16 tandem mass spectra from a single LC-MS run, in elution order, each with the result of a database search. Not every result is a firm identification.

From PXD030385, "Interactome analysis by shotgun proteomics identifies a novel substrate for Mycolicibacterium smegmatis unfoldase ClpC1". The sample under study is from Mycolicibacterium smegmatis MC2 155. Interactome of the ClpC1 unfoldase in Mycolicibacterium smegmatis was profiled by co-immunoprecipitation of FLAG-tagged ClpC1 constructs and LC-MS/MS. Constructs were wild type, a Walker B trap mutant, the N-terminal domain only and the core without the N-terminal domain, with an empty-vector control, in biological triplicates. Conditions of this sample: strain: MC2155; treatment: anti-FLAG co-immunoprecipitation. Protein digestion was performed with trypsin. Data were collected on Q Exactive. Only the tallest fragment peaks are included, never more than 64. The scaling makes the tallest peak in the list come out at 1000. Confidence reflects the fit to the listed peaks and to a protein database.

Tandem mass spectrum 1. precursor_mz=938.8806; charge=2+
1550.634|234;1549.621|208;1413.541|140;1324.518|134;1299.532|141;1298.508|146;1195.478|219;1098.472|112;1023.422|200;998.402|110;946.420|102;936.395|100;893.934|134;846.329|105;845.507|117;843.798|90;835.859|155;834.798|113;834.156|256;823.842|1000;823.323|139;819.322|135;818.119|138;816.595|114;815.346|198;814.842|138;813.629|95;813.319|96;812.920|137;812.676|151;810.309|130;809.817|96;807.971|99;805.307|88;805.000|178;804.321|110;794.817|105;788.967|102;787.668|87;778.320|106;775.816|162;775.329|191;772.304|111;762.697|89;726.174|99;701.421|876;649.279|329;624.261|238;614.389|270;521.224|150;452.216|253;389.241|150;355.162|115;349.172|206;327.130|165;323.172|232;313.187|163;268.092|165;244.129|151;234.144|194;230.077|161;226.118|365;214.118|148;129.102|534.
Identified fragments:
230.08: b2
234.14: y2
323.17: PPQ internal
327.13: b3
349.17: y3
355.16: PQE internal
452.22: PPQE internal
521.22: y5
624.26: PPQEGD internal
649.28: y7
775.33: y16²⁺
778.32: y8
814.84: y17-H2O²⁺
815.35: y17-H2O²⁺ isotope
823.84: y17²⁺
936.40: y10
1023.42: y11
1195.48: y13
1324.52: y14
1549.62: y16
1550.63: y16 isotope
Rank 1: NDPPQEGDSGTEGAGDDKS picked at isotope +1 [99%]
Formula: C72H110N22O37
Share of listed intensity explained: 41%
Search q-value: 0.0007

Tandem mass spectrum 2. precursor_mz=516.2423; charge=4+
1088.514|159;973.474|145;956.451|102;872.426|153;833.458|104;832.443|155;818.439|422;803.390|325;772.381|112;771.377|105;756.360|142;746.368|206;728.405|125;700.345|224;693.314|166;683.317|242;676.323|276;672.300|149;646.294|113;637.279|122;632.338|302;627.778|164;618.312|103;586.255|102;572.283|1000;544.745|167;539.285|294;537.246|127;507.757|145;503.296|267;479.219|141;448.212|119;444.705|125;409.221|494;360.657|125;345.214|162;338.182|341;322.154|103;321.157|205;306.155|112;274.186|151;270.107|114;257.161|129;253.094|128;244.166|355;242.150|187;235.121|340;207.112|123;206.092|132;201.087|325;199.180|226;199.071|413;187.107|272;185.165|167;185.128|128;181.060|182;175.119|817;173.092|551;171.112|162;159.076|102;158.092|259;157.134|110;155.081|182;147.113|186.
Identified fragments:
158.09: y1-NH3
159.08: SA internal
173.09: a2
175.12: y1
201.09: b2
235.12: PH internal
253.09: HD internal
306.16: APH internal
321.16: y2-NH3
338.18: y2
409.22: y3
448.21: y16⁴⁺
544.75: b11²⁺
572.28: y4
586.26: b12-H2O²⁺
646.29: b7-H2O
672.30: b14-H2O²⁺
683.32: y5-NH3
700.35: y5
771.38: y6
772.38: y6 isotope
872.43: y7
956.45: y8-NH3
973.47: y8
1088.51: y9
Rank 1: AEAPHSAATHDTTAQYAYR picked at isotope +1 [99%]
Formula: C88H129N27O31
Share of listed intensity explained: 47%
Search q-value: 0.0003

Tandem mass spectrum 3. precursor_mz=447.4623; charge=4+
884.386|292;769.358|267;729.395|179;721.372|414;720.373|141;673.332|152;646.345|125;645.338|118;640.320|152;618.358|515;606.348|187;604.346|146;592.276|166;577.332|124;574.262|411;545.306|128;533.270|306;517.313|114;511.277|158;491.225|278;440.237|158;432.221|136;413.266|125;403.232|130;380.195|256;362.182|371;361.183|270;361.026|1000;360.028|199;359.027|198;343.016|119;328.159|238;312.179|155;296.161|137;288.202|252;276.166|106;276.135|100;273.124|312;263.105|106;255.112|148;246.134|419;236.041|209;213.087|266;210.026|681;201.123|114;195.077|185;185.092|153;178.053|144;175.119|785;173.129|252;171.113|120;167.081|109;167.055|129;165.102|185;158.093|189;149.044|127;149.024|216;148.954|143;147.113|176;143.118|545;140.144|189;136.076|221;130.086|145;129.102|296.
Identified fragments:
158.09: y1-NH3
175.12: y1
312.18: y2
362.18: b3-H2O
380.20: b3
440.24: y3
491.23: y8²⁺
511.28: y4
574.26: b5-H2O
592.28: b5
640.32: y5
673.33: b6-H2O
769.36: y6
884.39: y7
Rank 1: ELHPDVNPDEEAQHR picked at isotope +1 [99%]
Formula: C74H112N24O28
Share of listed intensity explained: 25%
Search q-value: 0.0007
Protein: Chaperone protein DnaJ (dnaJ2, I7GCC0)
Species: Mycolicibacterium smegmatis

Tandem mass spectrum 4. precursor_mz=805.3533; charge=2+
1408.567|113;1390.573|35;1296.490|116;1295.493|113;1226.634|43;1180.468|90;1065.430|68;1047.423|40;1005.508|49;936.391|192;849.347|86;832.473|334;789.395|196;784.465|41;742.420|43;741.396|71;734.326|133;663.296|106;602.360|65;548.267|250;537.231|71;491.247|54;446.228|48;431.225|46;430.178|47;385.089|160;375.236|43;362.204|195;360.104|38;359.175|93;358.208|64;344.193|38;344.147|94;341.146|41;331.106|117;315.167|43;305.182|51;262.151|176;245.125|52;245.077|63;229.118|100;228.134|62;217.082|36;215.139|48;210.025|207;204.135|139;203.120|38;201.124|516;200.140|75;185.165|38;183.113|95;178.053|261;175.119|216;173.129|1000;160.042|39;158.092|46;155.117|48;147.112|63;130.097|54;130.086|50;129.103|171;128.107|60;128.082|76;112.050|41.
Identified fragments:
129.10: y1-H2O
130.09: y1-NH3
147.11: y1
173.13: a2
183.11: b2-H2O
201.12: b2
204.14: y2
217.08: ES internal
229.12: LD internal
245.08: DE internal
305.18: y3
344.15: LDD internal
344.19: y4-H2O
360.10: DDE internal
362.20: y4
491.25: y5
548.27: y6
663.30: y7
734.33: y8
849.35: y9
936.39: y10
1047.42: y11-H2O
1065.43: y11
1180.47: y12
1295.49: y13
1296.49: y13 isotope
1390.57: y14-H2O
1408.57: y14
Rank 1: TVLDDESDADGEGTGK picked at isotope +1 [99%]
Formula: C63H101N17O32
Share of listed intensity explained: 56%
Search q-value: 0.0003
Protein: VWA containing CoxE-like protein (MSMEI_4470, I7GDS4)
Species: Mycolicibacterium smegmatis

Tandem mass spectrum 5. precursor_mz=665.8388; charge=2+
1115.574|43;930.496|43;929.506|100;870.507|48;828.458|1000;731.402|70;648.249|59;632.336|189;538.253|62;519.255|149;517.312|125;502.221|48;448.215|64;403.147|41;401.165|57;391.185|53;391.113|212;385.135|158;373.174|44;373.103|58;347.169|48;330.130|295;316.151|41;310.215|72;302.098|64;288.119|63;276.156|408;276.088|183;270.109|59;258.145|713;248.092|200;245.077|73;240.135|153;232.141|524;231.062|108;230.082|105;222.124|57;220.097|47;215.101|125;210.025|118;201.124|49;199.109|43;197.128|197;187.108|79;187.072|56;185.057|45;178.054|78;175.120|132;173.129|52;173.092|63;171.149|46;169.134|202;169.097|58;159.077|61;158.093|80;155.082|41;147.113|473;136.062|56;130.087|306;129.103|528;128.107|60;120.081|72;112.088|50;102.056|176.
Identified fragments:
112.09: imm R-NH3
158.09: y1-NH3
175.12: y1
187.11: a2
215.10: b2
232.14: y2
270.11: DAT-H2O internal
288.12: DAT internal
302.10: DDA internal
310.22: PVL internal
330.13: b3
347.17: y3
373.17: a4
401.17: b4
403.15: DDAT internal
448.22: y4
502.22: b5
519.26: y5
632.34: y6
731.40: y7
828.46: y8
929.51: y9
1115.57: y11
Rank 1: VDDATPVLATDGR picked at isotope +1 [99%]
Formula: C55H92N16O22
Share of listed intensity explained: 37%
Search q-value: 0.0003
Protein: Cytoplasmic peptidase PepQ (pepQ, I7FL25)
Species: Mycolicibacterium smegmatis

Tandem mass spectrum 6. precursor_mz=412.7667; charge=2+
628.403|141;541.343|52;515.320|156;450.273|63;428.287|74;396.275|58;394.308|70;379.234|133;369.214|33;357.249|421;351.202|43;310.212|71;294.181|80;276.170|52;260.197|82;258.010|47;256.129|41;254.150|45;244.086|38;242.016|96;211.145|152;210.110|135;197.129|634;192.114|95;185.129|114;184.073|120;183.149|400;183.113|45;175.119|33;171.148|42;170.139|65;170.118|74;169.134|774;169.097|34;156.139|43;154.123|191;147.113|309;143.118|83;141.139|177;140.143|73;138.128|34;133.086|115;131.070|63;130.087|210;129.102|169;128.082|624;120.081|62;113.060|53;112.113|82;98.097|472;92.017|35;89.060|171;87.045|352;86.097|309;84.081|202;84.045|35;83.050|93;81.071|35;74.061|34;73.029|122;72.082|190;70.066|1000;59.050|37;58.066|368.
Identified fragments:
70.07: imm P
72.08: imm V
84.08: imm K-NH3
86.10: imm L/I
98.10: a1
129.10: y1-H2O
130.09: y1-NH3
147.11: y1
169.10: AP internal
169.13: a2
170.14: a2 isotope
183.15: PL-CO internal
185.13: AL internal
197.13: b2
211.15: PL internal
256.13: SAP internal
260.20: y2
310.21: b3
357.25: y3
369.21: LSAP internal
379.23: b4-H2O
428.29: y4
450.27: b5-H2O
515.32: y5
628.40: y6
Rank 1: (+26)-VALSAPLK [85%]; another sequence or form [15%]
Share of listed intensity explained: 61%
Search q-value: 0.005
Protein: Chaperonin GroEL 2 (groEL2, A0QQU5)
Species: Mycolicibacterium smegmatis

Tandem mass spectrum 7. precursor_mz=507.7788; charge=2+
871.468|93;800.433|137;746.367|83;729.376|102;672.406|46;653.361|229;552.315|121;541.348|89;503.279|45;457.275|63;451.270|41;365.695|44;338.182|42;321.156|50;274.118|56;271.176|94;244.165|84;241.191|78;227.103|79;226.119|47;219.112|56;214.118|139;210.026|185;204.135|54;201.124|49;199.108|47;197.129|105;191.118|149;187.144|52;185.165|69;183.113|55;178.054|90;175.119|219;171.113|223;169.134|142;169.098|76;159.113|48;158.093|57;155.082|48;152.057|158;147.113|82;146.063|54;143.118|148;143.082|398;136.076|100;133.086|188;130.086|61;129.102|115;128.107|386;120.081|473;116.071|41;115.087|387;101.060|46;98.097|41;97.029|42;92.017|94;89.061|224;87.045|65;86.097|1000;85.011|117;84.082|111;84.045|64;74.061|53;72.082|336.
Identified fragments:
74.06: imm T
86.10: imm L/I
115.09: a2
120.08: imm F
136.08: imm Y
143.08: b2
158.09: y1-NH3
175.12: y1
191.12: AF-CO internal
214.12: b3
219.11: AF internal
321.16: y2-NH3
338.18: y2
451.27: y3
552.32: y4
653.36: y5
800.43: y6
871.47: y7
Rank 1: AAAFTTLYR picked at isotope +1 [99%]
Formula: C47H72N12O13
Share of listed intensity explained: 45%
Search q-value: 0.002

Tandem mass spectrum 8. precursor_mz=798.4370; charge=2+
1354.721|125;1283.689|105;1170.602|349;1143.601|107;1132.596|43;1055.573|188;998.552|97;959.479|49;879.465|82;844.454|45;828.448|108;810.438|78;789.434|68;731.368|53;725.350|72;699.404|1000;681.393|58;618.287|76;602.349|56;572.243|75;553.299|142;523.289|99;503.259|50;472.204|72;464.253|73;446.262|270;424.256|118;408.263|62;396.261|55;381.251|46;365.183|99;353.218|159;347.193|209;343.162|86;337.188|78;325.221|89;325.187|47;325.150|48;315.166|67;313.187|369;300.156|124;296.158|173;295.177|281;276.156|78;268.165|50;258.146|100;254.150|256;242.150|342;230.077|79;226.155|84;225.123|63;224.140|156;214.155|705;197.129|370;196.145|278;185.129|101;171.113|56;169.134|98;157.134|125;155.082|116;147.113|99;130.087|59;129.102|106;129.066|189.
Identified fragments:
129.10: y1-H2O
130.09: y1-NH3
147.11: y1
155.08: PG internal
157.13: IA-CO internal
171.11: GL internal
185.13: IA internal
214.16: a2
224.14: b2-H2O
225.12: b2-NH3
230.08: N(deam)GG internal
242.15: b2
254.15: PGV internal
258.15: y2-H2O
276.16: y2
295.18: b3-H2O
296.16: b3-NH3
300.16: ALN(deam) internal
313.19: b3
343.16: LN(deam)GG internal
347.19: y3
353.22: PGVV internal
408.26: b4-H2O
424.26: PGVVA internal
446.26: y4
523.29: b5-H2O
553.30: PGVVAE internal
602.35: y6
681.39: y7-H2O
699.40: y7
789.43: p-H2O²⁺
810.44: y8-H2O
828.45: y8
879.47: b9-H2O
998.55: y10
1055.57: y11
1132.60: b12-H2O
1170.60: y12
1283.69: y13
1354.72: y14
Rank 1: QIALN(deam)GGLEPGVVAEK [99%]
Formula: C70H118N18O24
Share of listed intensity explained: 75%
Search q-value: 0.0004
Protein: Chaperonin GroEL 2 (groEL2, A0QQU5)
Species: Mycolicibacterium smegmatis

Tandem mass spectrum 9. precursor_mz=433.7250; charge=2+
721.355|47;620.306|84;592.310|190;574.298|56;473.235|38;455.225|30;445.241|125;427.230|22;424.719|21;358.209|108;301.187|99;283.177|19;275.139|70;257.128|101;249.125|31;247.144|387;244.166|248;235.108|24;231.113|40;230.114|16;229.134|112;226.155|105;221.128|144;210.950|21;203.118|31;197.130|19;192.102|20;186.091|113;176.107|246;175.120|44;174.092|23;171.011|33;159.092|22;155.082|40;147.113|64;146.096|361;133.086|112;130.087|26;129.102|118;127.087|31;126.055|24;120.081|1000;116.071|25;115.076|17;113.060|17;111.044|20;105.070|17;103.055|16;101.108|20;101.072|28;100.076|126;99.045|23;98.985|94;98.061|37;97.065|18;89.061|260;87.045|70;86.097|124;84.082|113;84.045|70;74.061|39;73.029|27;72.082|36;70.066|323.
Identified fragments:
70.07: imm P
74.06: imm T
84.08: imm K-NH3
101.11: imm K
120.08: imm F
127.09: GP-CO internal
129.10: y1-H2O
130.09: y1-NH3
146.10: a1
147.11: y1
155.08: GP internal
174.09: b1
221.13: TF-CO internal
226.16: y2-H2O
231.11: TF-H2O internal
235.11: FS internal
244.17: y2
247.14: a2
249.13: TF internal
257.13: b2-H2O
275.14: b2
283.18: y3-H2O
301.19: y3
358.21: y4
424.72: p-H2O²⁺
427.23: y5-H2O
445.24: y5
574.30: y6-H2O
592.31: y6
Rank 1: (+26)-FTFSGGPK [90%]
Share of listed intensity explained: 66%
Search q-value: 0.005
Protein: ATP-dependent Clp protease ATP-binding subunit ClpC1 (clpC1, A0R574)
Species: Mycolicibacterium smegmatis

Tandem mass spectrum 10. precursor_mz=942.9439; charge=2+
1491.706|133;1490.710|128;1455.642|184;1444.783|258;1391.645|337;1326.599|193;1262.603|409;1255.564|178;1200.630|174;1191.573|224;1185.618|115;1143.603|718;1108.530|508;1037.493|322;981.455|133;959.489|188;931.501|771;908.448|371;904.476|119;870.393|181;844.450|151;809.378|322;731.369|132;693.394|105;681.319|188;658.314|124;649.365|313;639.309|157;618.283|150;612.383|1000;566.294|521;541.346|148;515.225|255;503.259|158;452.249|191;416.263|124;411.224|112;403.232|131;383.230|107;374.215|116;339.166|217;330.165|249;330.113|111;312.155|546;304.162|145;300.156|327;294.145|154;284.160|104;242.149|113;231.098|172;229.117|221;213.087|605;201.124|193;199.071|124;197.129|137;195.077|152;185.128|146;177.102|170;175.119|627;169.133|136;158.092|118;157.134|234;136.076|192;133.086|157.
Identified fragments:
136.08: imm Y
158.09: y1-NH3
175.12: y1
213.09: b2-H2O
231.10: b2
300.16: VEA internal
304.16: y2
312.16: b3-H2O
330.17: b3
403.23: y3
411.22: b4-H2O
566.29: y4
681.32: y5
809.38: y6
908.45: y7
1037.49: y8
1108.53: y9
1191.57: y10-CH4SO
1255.56: y10
1262.60: y11-CH4SO
1326.60: y11
1391.65: y12-CH4SO
1455.64: y12
1490.71: y13-CH4SO
1491.71: y13-CH4SO isotope
Rank 1: ETVVEAM(ox)AEVQDYVER picked at isotope +1 [99%]
Formula: C79H126N20O31S
Share of listed intensity explained: 47%
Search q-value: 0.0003
Protein: N-methylhydantoinase (MSMEI_3878, I7GB01)
Species: Mycolicibacterium smegmatis

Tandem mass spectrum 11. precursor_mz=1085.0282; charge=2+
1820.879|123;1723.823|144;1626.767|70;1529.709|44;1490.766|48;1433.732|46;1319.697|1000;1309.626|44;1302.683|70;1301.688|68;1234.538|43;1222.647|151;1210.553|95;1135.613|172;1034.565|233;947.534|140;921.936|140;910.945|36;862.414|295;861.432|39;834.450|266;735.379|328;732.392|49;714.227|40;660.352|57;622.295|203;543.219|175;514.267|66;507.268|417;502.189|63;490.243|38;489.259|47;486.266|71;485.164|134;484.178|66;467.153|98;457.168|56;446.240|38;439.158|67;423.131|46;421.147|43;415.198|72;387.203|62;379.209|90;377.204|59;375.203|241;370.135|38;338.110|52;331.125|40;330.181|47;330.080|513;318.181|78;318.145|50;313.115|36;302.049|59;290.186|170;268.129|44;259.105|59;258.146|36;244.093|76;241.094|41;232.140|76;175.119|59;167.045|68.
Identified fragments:
258.15: y2-H2O
290.19: a2
318.18: b2
375.20: b3
377.20: y3
446.24: b4
732.39: y7
861.43: y8
862.41: y16²⁺
1210.55: y11
1309.63: y12
1529.71: y14
1626.77: y15
1723.82: y16
Rank 1: (cam)-LFGAPPGYVGYEEGGQLTEK [70%]; another sequence or form [30%]

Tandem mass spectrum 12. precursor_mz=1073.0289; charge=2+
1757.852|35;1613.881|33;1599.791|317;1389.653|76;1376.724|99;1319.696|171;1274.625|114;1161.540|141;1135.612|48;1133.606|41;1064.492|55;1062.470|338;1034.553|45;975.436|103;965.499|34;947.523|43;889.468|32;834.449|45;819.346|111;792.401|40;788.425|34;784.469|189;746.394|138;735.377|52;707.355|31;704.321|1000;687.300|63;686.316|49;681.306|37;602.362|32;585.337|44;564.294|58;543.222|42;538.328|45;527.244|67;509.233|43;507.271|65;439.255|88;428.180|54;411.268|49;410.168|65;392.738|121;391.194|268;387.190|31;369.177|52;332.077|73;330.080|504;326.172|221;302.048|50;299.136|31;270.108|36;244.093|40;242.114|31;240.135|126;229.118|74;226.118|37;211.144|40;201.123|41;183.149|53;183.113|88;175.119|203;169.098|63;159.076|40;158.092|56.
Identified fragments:
158.09: y1-NH3
159.08: b2
175.12: y1
183.11: TV-H2O internal
183.15: PL-CO internal
201.12: TV internal
211.14: PL internal
229.12: VE internal
240.14: b3-H2O
326.17: PLD internal
369.18: b4-H2O
387.19: b4
391.19: y3
439.26: PLDL internal
527.24: b6-H2O
538.33: PLDLV internal
686.32: y6-H2O
687.30: y6-NH3
704.32: y6
819.35: y7
965.50: b10-H2O
975.44: y9
1062.47: y10
1161.54: y11
1274.63: y12
1389.65: y13
1599.79: y15
1757.85: y17
Rank 1: GTVEGTPLDLVSGVDPTDSER picked at isotope +1 [99%]
Formula: C89H146N24O37
Share of listed intensity explained: 60%
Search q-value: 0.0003

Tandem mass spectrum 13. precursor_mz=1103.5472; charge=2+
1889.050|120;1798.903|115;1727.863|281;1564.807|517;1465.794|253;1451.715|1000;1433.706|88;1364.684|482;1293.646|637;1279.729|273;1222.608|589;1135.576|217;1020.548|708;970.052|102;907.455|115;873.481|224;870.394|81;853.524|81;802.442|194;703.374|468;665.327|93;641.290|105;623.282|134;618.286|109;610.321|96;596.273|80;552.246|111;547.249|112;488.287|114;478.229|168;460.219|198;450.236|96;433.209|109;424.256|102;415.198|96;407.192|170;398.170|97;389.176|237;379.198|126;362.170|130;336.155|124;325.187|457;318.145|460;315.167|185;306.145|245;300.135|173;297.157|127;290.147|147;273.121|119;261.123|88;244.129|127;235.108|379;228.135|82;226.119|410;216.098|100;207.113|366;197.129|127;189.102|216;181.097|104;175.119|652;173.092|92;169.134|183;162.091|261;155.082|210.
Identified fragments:
155.08: b2-H2O
173.09: b2
175.12: y1
207.11: AY-CO internal
216.10: SQ internal
226.12: b3-H2O
228.14: QV internal
235.11: AY internal
244.13: b3
273.12: y2-NH3
290.15: y2
297.16: VSQ-H2O internal
306.15: AYA internal
315.17: VSQ internal
318.15: TAY-H2O internal
336.16: TAY internal
379.20: a4
398.17: YAY internal
407.19: b4
433.21: DFAV internal
450.24: a5
460.22: b5-H2O
478.23: b5
488.29: y4
623.28: b6-H2O
641.29: b6
703.37: y6
802.44: y7
873.48: y8
1020.55: y9
1135.58: y10
1222.61: y11
1293.65: y12
1364.68: y13
1433.71: y14-H2O
1451.72: y14
1564.81: y15
1727.86: y16
1798.90: y17
Rank 1: ATAYAYLSAASDFAVSQVVDR picked at isotope +1 [99%]
Formula: C98H149N25O33
Share of listed intensity explained: 74%
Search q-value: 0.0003

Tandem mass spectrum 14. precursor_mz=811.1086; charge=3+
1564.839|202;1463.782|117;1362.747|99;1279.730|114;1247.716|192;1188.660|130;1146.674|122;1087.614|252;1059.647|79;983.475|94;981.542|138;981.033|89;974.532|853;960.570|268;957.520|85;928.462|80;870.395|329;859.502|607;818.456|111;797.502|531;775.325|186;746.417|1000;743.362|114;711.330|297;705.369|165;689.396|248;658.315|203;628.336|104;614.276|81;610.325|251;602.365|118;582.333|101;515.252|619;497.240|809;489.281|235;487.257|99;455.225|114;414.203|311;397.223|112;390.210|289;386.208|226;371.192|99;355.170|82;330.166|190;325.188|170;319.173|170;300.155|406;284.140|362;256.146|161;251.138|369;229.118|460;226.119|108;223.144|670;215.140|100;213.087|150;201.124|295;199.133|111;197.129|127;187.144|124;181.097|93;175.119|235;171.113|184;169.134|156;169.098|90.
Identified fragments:
175.12: y1
201.12: a2
229.12: b2
300.16: b3
371.19: EAVA internal
397.22: PWL internal
797.50: y7
960.57: y8
981.03: y17²⁺
981.54: y17²⁺ isotope
1059.65: y9
1146.67: y10
1247.72: y11
1362.75: y12
1463.78: y13
1564.84: y14
Rank 1: VEAVAPWLTTDTSVYPAIVNKR picked at isotope +1 [99%]
Formula: C111H176N28O33
Share of listed intensity explained: 23%
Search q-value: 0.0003
Protein: UPF0182 protein MSMEG_1959/MSMEI_1915 (MSMEG_1959, A0QTT7)
Species: Mycolicibacterium smegmatis

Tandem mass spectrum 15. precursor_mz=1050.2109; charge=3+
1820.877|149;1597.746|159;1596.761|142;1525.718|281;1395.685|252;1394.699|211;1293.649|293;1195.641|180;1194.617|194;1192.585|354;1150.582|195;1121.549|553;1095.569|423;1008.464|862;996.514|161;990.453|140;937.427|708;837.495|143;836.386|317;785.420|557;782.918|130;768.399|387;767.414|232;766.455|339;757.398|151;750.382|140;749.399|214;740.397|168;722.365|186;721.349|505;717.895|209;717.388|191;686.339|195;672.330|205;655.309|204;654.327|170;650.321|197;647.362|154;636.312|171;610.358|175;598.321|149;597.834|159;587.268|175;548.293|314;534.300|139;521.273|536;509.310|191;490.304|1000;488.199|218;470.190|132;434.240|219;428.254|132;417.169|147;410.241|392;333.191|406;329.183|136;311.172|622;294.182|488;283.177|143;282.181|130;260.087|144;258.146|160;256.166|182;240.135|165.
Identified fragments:
240.14: VTG-H2O internal
256.17: b3
258.15: VTG internal
311.17: PNV internal
329.18: TGVA internal
333.19: y2
410.24: PNVV internal
434.24: y3
509.31: PNVVV internal
521.27: y4
610.36: PNVVVT internal
650.32: y5
654.33: b8-H2O
655.31: b8-NH3
672.33: b8
721.35: y6
767.41: b9-H2O
768.40: b9-NH3
785.42: b9
836.39: y7
937.43: y8
990.45: y9-H2O
996.51: b11
1008.46: y9
1095.57: b12
1121.55: y10
1192.59: y11
1293.65: y12
1394.70: y13
1525.72: y14
1596.76: y15
Rank 1: AALSTGNGLPNVVVTGVAMTTALATDAESTWK picked at isotope +2 [99%]
Formula: C136H224N36O47S
Share of listed intensity explained: 59%
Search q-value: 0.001
Protein: 3-oxoacyl-[acyl-carrier-protein] synthase 2 (MSMEG_4328, A0R0B5)
Species: Mycolicibacterium smegmatis

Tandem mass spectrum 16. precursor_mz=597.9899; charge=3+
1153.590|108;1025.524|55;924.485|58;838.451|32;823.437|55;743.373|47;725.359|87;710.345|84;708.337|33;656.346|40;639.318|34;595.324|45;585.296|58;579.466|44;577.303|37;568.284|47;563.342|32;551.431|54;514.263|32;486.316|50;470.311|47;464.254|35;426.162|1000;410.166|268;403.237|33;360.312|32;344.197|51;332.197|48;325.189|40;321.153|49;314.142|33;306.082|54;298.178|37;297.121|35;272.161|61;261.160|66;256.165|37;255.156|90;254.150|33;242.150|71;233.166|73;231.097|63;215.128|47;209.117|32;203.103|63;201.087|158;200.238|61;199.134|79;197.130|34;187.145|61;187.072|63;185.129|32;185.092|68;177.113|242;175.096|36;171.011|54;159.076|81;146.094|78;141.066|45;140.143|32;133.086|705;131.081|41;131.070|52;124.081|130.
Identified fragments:
131.08: a2
141.07: b2-H2O
159.08: b2
201.09: y2-H2O
254.15: b3-H2O
272.16: b3
514.26: b5
585.30: b6
639.32: b7-NH3
656.35: b7
725.36: b8-H2O
743.37: b8
838.45: b9-H2O
Rank 1: SALQNAASIAALFLTTEA [85%]; another sequence or form [15%]
Formula: C79H130N20O27
Share of listed intensity explained: 14%
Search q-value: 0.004
Protein: Chaperonin GroEL 2 (groEL2, A0QQU5)
Species: Mycolicibacterium smegmatis